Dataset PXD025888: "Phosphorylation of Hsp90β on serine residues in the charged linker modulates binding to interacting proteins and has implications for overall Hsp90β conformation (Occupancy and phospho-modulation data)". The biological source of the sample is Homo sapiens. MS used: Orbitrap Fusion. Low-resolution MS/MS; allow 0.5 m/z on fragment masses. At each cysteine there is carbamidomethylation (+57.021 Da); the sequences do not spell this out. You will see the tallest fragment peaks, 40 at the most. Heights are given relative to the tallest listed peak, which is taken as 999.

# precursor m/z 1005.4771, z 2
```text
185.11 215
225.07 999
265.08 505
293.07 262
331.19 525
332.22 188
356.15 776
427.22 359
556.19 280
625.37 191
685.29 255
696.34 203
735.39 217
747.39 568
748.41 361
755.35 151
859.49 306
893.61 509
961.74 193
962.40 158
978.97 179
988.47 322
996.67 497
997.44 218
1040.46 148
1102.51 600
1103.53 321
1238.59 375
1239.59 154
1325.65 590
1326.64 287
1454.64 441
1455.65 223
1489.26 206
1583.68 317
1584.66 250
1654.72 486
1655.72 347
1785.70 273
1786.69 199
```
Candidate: SHMAEESK(+8)NEYAAQLQR(+10) [confident, 99%]
Formula: C70[13C]12H130N20[15N]6O30S | Cleavages seen: 13 of 16 | Taxon: Homo sapiens
Peak labels: y1 185.11, b2 225.07, b3 356.15, b4 427.22, b5 556.19, y5 625.37, b6 685.29, y6 696.34, y7 859.49, y15^2 893.61, y16^2 961.74, y8 988.47, prec-H2O^2 996.67, y9 1102.51, y9 isotope 1103.53, y10 1238.59, y10 isotope 1239.59, y11 1325.65, y11 isotope 1326.64, y12 1454.64, y12 isotope 1455.65, y13 1583.68, y14 1654.72, y14 isotope 1655.72, y15 1785.70, y15 isotope 1786.69